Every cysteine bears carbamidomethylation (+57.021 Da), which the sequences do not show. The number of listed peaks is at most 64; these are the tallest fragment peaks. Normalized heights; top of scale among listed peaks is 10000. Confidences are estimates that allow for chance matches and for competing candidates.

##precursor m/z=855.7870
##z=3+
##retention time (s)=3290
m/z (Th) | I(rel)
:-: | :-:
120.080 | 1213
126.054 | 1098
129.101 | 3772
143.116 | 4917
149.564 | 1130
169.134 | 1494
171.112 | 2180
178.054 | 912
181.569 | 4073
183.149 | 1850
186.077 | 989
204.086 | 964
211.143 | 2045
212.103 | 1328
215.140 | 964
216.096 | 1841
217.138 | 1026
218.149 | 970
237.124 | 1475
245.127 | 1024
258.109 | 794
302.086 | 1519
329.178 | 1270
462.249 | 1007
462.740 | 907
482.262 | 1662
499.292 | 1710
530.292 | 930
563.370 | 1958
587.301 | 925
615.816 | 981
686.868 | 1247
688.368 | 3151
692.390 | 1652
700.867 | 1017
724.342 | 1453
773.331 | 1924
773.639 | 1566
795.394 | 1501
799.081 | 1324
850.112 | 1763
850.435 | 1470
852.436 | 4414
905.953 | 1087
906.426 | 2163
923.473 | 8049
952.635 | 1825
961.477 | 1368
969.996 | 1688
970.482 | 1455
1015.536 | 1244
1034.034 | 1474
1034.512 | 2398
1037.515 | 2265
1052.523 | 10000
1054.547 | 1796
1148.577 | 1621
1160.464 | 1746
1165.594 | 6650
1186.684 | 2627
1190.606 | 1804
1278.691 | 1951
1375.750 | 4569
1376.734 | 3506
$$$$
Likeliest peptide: GITNLKKCSTSPLLEACEFLRK
Conf.: 99%
Next best: none found
PTMs: only the fixed ones
Monoisotopic mass: 2564.3455 Da
Mass error: -2.5 ppm
Explained intensity: 59%
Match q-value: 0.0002
Protein: Lactotransferrin (LTF, P02788)
Protein positions: 689-710
Protein's organism: Homo sapiens
Interpreted peaks: 120.080 = imm. F | 129.101 = y1-H2O | 143.116 = a2 | 171.112 = b2 | 183.149 = internal-PL-CO | 211.143 = internal-PL | 215.140 = internal-IT | 216.096 = internal-TN | 462.249 = y7^2+ | 482.262 = b5-NH3 | 499.292 = b5 | 563.370 = y4 | 587.301 = b11-NH3^2+ | 688.368 = y11^2+ | 850.112 = prec-NH3^3+ | 852.436 = y6 | 905.953 = y15^2+ | 923.473 = y7 | 961.477 = y16-NH3^2+ | 969.996 = y16^2+ | 1034.034 = y17^2+ | 1034.512 = y8-H2O | 1052.523 = y8 | 1148.577 = y9-NH3 | 1165.594 = y9 | 1190.606 = b11 | 1278.691 = y10 | 1375.750 = y11

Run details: The analysed material came from Homo sapiens. Endogenous (native) tear fluid peptides were profiled to characterise circulating O-glycopeptides and how O-glycan proximity affects proteolytic cleavage. Tear fluid from two individual donors and one pooled sample was analysed label-free without enzymatic digestion. Conditions of this sample: material: tear fluid; extract: endogenous peptides (10 kDa filtrate). Protease digestion: not performed. MS instrument: Orbitrap Eclipse | fragmentation: HCD.